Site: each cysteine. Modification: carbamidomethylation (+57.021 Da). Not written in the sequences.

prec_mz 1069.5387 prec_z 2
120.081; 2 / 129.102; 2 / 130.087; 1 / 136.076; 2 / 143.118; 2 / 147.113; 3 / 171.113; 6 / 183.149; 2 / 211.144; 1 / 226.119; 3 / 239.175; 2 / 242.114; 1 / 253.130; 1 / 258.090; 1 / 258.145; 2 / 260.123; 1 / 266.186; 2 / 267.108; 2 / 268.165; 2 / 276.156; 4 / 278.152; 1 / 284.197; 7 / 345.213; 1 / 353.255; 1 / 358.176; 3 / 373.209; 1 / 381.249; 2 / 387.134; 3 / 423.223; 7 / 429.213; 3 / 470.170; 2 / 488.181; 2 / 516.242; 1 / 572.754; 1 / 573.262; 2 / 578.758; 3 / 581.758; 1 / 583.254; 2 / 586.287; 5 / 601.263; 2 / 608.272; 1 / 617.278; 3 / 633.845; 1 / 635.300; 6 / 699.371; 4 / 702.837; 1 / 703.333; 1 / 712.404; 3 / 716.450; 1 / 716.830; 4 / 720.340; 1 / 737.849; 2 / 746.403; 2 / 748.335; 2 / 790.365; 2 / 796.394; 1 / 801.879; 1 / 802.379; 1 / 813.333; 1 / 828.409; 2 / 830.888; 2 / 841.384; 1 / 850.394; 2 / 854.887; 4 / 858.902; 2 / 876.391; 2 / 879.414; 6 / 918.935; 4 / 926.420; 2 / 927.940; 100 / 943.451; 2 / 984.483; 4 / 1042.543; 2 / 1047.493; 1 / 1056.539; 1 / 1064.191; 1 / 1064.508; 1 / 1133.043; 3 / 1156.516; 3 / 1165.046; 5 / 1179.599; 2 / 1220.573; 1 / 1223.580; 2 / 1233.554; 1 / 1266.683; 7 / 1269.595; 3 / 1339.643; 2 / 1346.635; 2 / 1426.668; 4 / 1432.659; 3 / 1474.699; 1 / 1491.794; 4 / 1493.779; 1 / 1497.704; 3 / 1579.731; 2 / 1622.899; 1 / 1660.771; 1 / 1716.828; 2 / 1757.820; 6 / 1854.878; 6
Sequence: GLLPPYASCHLTELYFEK [very strong]
Molecular formula: C100H148N22O28S; Precursor mass error: +3.5 ppm; Explained intensity: 62%; Bonds covered: 15 of 17; Protein's organism: Homo sapiens; Measured neutral mass: 2137.063 Da
Assignments:
147.11 → y1
276.16 → y2
423.22 → y3
586.29 → y4
699.37 → y5
828.41 → y6
1042.54 → y8
1179.60 → y9
1339.64 → y10
1426.67 → y11
1497.70 → y12
1660.77 → y13
830.89 → y13 2+
1757.82 → y14
879.41 → y14 2+
1854.88 → y15
927.94 → y15 2+
984.48 → y16 2+
171.11 → b2
284.20 → b3
381.25 → b4
712.40 → b7
129.10 → y1-H2O
130.09 → y1-NH3
258.15 → y2-H2O
918.94 → y15-H2O 2+
266.19 → b3-H2O
143.12 → a2
353.26 → a4
183.15 → int. LP-CO
211.14 → int. LP
358.18 → int. PPY
429.21 → int. PPYA
516.24 → int. PPYAS
120.08 → immonium F
136.08 → immonium Y

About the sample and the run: The sample derives from Homo sapiens. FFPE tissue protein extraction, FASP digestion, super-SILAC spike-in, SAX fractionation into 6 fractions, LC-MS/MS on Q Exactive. Sample details: material: FFPE prostate tissue; extract: whole cell protein extract; method: super-SILAC spike-in, SAX fractionation, Q Exactive. Method used for fragmentation: HCD.